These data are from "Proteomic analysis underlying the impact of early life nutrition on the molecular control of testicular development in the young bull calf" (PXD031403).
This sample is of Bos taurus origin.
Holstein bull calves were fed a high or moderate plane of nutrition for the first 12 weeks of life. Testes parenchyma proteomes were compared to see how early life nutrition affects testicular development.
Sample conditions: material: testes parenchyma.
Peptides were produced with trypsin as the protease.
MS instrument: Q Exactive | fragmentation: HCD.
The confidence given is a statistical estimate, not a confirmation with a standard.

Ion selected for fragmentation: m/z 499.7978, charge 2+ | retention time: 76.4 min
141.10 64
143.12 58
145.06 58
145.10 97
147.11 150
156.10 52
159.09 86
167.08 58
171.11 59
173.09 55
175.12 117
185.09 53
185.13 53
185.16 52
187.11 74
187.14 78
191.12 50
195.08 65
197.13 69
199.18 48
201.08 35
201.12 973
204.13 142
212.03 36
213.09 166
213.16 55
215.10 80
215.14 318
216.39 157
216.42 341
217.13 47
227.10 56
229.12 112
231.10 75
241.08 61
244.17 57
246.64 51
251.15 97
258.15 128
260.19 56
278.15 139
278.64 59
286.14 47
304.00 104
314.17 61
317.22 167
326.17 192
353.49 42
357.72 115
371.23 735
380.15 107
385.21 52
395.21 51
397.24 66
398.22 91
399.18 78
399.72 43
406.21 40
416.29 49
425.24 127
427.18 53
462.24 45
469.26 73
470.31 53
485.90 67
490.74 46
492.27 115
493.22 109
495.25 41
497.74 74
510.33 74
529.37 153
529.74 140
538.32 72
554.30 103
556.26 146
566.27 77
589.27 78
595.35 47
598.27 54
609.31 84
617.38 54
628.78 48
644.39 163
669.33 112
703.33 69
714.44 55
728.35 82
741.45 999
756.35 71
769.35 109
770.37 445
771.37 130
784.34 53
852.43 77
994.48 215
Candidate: SGLPDLVLGK 99%
Precursor error: +0.3 ppm
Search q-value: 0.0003
Observed mass: 997.581 Da
Matched peaks: 147.11: y1+, 204.13: y2+, 317.22: y3+, 416.29: y4+, 529.37: y5+, 644.39: y6+, 741.45: y7+, 371.23: y7++, 145.06: b2+, 258.15: b3+, 187.11: y2-NH3+, 326.17: internal-LPD, 425.24: internal-PDLV, 538.32: internal-PDLVL, 595.35: internal-PDLVLG